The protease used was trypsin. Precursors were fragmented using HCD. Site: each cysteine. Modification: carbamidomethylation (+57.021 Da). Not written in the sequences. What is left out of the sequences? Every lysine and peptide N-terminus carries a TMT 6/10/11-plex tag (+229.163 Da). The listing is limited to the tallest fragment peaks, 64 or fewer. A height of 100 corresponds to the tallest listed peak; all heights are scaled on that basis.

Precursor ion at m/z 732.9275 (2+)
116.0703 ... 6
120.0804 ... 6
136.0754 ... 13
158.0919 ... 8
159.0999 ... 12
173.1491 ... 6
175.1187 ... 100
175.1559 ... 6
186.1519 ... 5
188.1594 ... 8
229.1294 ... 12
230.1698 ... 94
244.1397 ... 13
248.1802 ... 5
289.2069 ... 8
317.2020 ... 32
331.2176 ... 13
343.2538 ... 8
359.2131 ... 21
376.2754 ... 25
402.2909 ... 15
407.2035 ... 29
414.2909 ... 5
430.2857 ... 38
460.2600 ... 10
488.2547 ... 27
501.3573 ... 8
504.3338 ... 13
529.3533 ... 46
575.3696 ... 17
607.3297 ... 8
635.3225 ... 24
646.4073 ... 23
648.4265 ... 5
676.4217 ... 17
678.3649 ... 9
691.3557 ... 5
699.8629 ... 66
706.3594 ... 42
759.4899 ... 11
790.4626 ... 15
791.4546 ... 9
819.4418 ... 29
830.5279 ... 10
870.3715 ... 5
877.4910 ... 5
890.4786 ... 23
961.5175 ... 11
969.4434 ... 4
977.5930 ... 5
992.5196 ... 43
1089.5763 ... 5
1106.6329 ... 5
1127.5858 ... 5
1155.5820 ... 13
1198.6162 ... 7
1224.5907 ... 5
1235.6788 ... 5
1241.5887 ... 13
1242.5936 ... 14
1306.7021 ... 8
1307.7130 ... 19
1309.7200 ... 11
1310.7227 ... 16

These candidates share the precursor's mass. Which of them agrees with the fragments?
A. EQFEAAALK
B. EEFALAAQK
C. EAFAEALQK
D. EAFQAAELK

B, peptide EEFALAAQK. b and y ions matched to peaks: 4 for A, 16 for B, 6 for C and 4 for D.

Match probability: 0.99
Peak assignments: 376.2754 (y1 +K), 504.3338 (y2 +Q), 575.3696 (y3 +A), 646.4073 (y4 +A), 759.4899 (y5 +L), 830.5279 (y6 +A), 977.5930 (y7 +F), 1106.6329 (y8 +E), 359.2131 (b1 +E), 488.2547 (b2 +E), 635.3225 (b3 +F), 706.3594 (b4 +A), 819.4418 (b5 +L), 890.4786 (b6 +A), 961.5175 (b7 +A), 1089.5763 (b8 +Q), 331.2176 (a1), 460.2600 (a2), 607.3297 (a3), 678.3649 (a4), 120.0804 (Imm-F), 230.1698 (intact tag)